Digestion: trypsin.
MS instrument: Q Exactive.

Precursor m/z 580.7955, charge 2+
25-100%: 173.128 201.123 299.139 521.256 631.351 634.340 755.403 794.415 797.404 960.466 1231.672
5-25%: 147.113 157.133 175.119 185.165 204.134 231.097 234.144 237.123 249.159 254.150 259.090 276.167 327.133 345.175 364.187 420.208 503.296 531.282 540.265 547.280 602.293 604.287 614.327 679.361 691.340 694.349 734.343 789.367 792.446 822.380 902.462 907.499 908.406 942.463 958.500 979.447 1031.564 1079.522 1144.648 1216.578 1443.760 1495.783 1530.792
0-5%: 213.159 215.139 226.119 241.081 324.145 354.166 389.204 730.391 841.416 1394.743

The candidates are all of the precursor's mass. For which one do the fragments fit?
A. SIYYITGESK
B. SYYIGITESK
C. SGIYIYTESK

Option: A; peptide: SIYYITGESK. b and y ions that find a matching peak: 9 for A, 3 for B and 2 for C.

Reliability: secure, 99%
Peak identities: 960.466 y(8) | 173.128 a(2) | 634.340 y(6) | 797.404 y(7) | 521.256 y(5) | 299.139 int. YY-CO | 201.123 b(2) | 420.208 y(4) | 327.133 int. YY | 234.144 y(2) | 364.187 b(3) | 942.463 y(8)-H2O | 147.113 y(1) | 345.175 y(3)-H2O | 215.139 int. IT